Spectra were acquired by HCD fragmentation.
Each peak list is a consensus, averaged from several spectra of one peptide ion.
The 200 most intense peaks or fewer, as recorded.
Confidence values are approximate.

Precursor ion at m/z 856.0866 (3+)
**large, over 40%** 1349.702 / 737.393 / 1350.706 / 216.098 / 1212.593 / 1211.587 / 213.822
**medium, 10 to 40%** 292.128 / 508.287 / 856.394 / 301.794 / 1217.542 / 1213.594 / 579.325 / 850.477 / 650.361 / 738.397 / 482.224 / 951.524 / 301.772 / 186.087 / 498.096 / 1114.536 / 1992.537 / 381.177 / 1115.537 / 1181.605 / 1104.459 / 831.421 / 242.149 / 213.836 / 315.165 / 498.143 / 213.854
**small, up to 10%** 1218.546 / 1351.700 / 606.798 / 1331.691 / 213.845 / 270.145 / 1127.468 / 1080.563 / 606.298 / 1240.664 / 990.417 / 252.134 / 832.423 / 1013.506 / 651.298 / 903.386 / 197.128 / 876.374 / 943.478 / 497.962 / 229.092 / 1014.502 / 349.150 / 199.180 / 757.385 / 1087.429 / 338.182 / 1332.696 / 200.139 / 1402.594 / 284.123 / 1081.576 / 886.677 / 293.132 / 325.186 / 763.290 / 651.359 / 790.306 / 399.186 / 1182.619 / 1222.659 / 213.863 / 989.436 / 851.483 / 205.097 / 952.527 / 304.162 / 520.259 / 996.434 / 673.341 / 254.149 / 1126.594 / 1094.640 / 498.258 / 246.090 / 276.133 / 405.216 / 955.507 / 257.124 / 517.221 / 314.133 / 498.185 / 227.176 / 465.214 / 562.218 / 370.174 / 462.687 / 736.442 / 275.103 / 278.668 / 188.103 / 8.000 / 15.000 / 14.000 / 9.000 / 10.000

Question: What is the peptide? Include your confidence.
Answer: {"TNVSDDMLNNIPAS[+14.0157]ETISAAGIYR": "99%"}

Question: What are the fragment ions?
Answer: 188.103: a2, 216.098: b2, 229.092: internal NN, 242.149: internal AGI, 252.134: internal PAS[+14.0157]-H2O, 270.145: internal PAS[+14.0157], 315.165: b3, 325.186: internal NIP, 338.182: y2, 399.186: internal PAS[+14.0157]E, 405.216: internal AGIY, 508.287: y4, 517.221: b5, 579.325: y5, 650.361: y6, 651.359: y6 iso1, 737.393: y7, 738.397: y7 iso1, 763.290: b7, 850.477: y8, 851.483: y8 iso1, 876.374: b8, 951.524: y9, 952.527: y9 iso1, 990.417: b9, 1080.563: y10, 1081.576: y10 iso1, 1087.429: b10-NH3, 1104.459: b10, 1181.605: y11, 1182.619: y11 iso1, 1217.542: b11, 1218.546: b11 iso1, 1331.691: y13-H2O, 1332.696: y13-H2O iso1, 1349.702: y13, 1350.706: y13 iso1, 1351.700: y13 iso2

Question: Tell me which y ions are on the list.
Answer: y2, y4, y5, y6, y7, y8, y9, y10, y11 and y13.

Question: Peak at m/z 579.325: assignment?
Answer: The identity of the m/z 579.325 peak is y5: the last 5 residues (AGIYR), charge 1+.

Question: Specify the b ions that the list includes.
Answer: b2, b3, b5, b7, b8, b9, b10 and b11.